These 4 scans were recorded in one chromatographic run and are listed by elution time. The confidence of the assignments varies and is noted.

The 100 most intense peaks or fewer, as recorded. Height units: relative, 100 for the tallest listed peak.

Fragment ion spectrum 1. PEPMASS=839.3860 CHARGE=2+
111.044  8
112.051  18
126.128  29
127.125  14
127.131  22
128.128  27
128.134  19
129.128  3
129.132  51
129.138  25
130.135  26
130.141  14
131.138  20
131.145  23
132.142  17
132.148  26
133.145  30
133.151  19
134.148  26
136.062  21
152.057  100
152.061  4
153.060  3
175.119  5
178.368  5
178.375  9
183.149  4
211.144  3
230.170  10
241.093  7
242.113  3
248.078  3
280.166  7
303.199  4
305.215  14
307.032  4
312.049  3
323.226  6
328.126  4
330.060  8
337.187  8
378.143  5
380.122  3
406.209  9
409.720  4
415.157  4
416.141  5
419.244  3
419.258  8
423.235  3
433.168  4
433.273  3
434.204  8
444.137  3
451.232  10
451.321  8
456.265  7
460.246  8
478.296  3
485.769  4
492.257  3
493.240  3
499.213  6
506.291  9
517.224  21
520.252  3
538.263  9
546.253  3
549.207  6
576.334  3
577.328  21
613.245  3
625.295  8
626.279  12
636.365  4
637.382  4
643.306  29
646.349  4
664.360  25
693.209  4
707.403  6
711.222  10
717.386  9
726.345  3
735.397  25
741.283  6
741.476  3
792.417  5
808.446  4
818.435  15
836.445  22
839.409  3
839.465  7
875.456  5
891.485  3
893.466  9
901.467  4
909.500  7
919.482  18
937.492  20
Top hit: (+304.21)-NSASATTPLSGNSS(+79.97)
P(correct): 0.45
Close rivals: (+304.21)-NSASATTPLS(+79.97)GNSS (0.35); (+304.21)-NSASATTPLSGNS(+79.97)S (0.15)
Same sequence; the site is what is uncertain.
Source protein: Leucine-rich repeat flightless-interacting protein 2 (Lrrfip2, A0A668KLE1)
Peak identities, assuming the first: 126.128 -> tag reporter | 127.125 -> tag reporter | 127.131 -> tag reporter | 128.128 -> tag reporter | 128.134 -> tag reporter | 129.128 -> tag reporter | 129.132 -> tag reporter | 129.138 -> tag reporter | 130.135 -> tag reporter | 130.141 -> tag reporter | 131.138 -> tag reporter | 131.145 -> tag reporter | 132.142 -> tag reporter | 132.148 -> tag reporter | 133.145 -> tag reporter | 133.151 -> tag reporter | 134.148 -> tag reporter | 305.215 -> intact tag | 419.258 -> b1 | 433.168 -> y5-H3PO4 | 478.296 -> a2 | 506.291 -> b2 | 546.253 -> y6-H3PO4 | 577.328 -> b3 | 636.365 -> a4 | 643.306 -> y7-H3PO4 | 646.349 -> b4-H2O | 664.360 -> b4 | 707.403 -> a5 | 717.386 -> b5-H2O | 735.397 -> b5 | 741.283 -> y7 | 808.446 -> a6 | 818.435 -> b6-H2O | 836.445 -> b6 | 909.500 -> a7 | 919.482 -> b7-H2O | 937.492 -> b7

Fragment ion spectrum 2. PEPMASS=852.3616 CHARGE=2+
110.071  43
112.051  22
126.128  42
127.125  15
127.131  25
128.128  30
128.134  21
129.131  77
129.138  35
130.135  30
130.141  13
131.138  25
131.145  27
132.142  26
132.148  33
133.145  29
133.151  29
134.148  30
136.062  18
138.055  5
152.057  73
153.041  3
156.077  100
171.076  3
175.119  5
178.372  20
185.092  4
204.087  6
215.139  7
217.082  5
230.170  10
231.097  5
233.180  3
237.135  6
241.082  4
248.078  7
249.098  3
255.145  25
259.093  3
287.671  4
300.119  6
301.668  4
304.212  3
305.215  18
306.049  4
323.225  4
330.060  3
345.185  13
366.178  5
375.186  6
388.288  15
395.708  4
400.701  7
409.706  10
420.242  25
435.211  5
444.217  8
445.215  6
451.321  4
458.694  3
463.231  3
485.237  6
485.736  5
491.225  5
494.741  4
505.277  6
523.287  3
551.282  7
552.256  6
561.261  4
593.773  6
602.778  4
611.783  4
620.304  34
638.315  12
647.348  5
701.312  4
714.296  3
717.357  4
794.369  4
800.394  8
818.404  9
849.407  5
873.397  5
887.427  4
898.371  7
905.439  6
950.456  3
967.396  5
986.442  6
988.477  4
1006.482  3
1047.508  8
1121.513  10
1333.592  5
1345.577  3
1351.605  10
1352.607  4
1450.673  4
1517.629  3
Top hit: (+304.21)-DMS(+79.97)PTSTDTEVH
P(correct): 0.98
Elemental formula: C60[13C]7H108N15[15N]2O30PS | Precursor error: +0.3 ppm | Backbone bonds with an ion: 7 of 11 | Source protein: AHNAK nucleoprotein 2 (Ahnak2, A0A7N9VR94)
Peak identities: 110.071 -> Imm-H | 126.128 -> tag reporter | 127.125 -> tag reporter | 127.131 -> tag reporter | 128.128 -> tag reporter | 128.134 -> tag reporter | 129.131 -> tag reporter | 129.138 -> tag reporter | 130.135 -> tag reporter | 130.141 -> tag reporter | 131.138 -> tag reporter | 131.145 -> tag reporter | 132.142 -> tag reporter | 132.148 -> tag reporter | 133.145 -> tag reporter | 133.151 -> tag reporter | 134.148 -> tag reporter | 156.077 -> y1 | 237.135 -> y2-H2O | 255.145 -> y2 | 305.215 -> intact tag | 366.178 -> y3-H2O | 420.242 -> b1 | 485.237 -> y4 | 523.287 -> a2 | 551.282 -> b2 | 620.304 -> b3-H3PO4 | 701.312 -> y6 | 717.357 -> b4-H3PO4 | 818.404 -> b5-H3PO4 | 898.371 -> b5-H2O | 905.439 -> b6-H3PO4 | 986.442 -> y9 | 1006.482 -> b7-H3PO4 | 1121.513 -> b8-H3PO4 | 1351.605 -> b10-H3PO4 | 1352.607 -> b10-H3PO4 isotope | 1450.673 -> b11-H3PO4

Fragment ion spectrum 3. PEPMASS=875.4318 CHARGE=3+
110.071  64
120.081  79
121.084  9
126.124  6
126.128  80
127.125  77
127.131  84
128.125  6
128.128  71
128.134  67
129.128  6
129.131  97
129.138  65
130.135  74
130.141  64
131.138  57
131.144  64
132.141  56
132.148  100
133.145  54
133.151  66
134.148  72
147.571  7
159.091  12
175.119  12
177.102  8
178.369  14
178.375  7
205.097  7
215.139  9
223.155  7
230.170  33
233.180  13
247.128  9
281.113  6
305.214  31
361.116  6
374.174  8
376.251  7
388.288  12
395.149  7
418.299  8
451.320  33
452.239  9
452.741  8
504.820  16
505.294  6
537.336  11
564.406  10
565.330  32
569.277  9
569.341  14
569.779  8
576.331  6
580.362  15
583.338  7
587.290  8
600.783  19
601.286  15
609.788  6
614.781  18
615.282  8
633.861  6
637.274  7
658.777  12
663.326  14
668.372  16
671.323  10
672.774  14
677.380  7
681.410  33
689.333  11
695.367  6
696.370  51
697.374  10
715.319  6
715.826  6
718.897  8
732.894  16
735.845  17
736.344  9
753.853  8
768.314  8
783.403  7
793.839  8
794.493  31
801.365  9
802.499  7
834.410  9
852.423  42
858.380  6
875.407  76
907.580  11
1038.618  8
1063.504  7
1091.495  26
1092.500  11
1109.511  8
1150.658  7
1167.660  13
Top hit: (+304.21)-PYMSS(+79.97)PC(+57.02)HIEMILTEK(+304.21)
P(correct): 0.98
Elemental formula: C100[13C]14H185N22[15N]4O35PS3 | Precursor error: -0.4 ppm | Backbone bonds with an ion: 11 of 15
Peak identities: 110.071 -> Imm-H | 126.124 -> tag reporter | 126.128 -> tag reporter | 127.125 -> tag reporter | 127.131 -> tag reporter | 128.125 -> tag reporter | 128.128 -> tag reporter | 128.134 -> tag reporter | 129.128 -> tag reporter | 129.131 -> tag reporter | 129.138 -> tag reporter | 130.135 -> tag reporter | 130.141 -> tag reporter | 131.138 -> tag reporter | 131.144 -> tag reporter | 132.141 -> tag reporter | 132.148 -> tag reporter | 133.145 -> tag reporter | 133.151 -> tag reporter | 134.148 -> tag reporter | 305.214 -> intact tag | 374.174 -> int(IEM) | 395.149 -> int(PC(+57.02)H) | 451.320 -> y1 | 537.336 -> a2 | 565.330 -> b2 | 580.362 -> y2 | 637.274 -> int(PC(+57.02)HIE) | 668.372 -> a3 | 672.774 -> b8++ | 681.410 -> y3 | 696.370 -> b3 | 697.374 -> b3 isotope | 768.314 -> int(PC(+57.02)HIEM) | 783.403 -> b4 | 793.839 -> b10++ | 794.493 -> y4 | 852.423 -> b5-H3PO4 | 907.580 -> y5 | 1038.618 -> y6 | 1109.511 -> b7-H3PO4 | 1167.660 -> y7

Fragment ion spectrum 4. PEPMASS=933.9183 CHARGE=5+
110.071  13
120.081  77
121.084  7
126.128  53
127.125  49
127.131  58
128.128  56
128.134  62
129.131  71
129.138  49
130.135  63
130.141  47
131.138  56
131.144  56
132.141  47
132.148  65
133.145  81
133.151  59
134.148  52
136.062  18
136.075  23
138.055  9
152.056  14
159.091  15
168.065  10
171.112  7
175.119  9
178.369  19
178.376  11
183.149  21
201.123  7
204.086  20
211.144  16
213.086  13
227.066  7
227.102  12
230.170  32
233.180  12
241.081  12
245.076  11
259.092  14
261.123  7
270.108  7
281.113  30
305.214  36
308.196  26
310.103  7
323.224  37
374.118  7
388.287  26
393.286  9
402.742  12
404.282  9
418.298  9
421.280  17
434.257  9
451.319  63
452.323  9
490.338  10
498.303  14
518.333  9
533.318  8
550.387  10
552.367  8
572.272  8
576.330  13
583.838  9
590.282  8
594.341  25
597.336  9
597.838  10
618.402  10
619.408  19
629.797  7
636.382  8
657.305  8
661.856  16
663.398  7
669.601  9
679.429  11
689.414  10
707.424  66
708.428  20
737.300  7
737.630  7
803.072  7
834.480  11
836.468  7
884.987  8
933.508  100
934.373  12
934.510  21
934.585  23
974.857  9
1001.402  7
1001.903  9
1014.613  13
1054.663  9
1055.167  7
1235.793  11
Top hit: (+304.21)-TSTLPPLPLPPLLPGDDDMDS(+79.97)PK(+304.21)ETLPSK(+304.21)PAK(+304.21) with an M+1 precursor
P(correct): 0.60
Close rivals: none of these (0.40)
Peak identities: 126.128 -> tag reporter | 127.125 -> tag reporter | 127.131 -> tag reporter | 128.128 -> tag reporter | 128.134 -> tag reporter | 129.131 -> tag reporter | 129.138 -> tag reporter | 130.135 -> tag reporter | 130.141 -> tag reporter | 131.138 -> tag reporter | 131.144 -> tag reporter | 132.141 -> tag reporter | 132.148 -> tag reporter | 133.145 -> tag reporter | 133.151 -> tag reporter | 134.148 -> tag reporter | 305.214 -> intact tag | 451.319 -> y1 | 452.323 -> y1 isotope | 576.330 -> b3-H2O | 594.341 -> b3 | 618.402 -> y6++ | 619.408 -> y3 | 679.429 -> a4 | 689.414 -> b4-H2O | 707.424 -> b4 | 708.428 -> b4 isotope | 1014.613 -> b7 | 1054.663 -> y11++ | 1055.167 -> y11++ isotope | 1235.793 -> y6

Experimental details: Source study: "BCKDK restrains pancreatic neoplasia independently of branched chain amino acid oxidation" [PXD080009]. Sample organism: Mus musculus. Recorded for this sample: material: pancreas tissue; extract: phosphopeptide enrichment (Fe-NTA). The proteins were cleaved with trypsin. The spectra come from Orbitrap Fusion Lumos, and fragmentation was by HCD.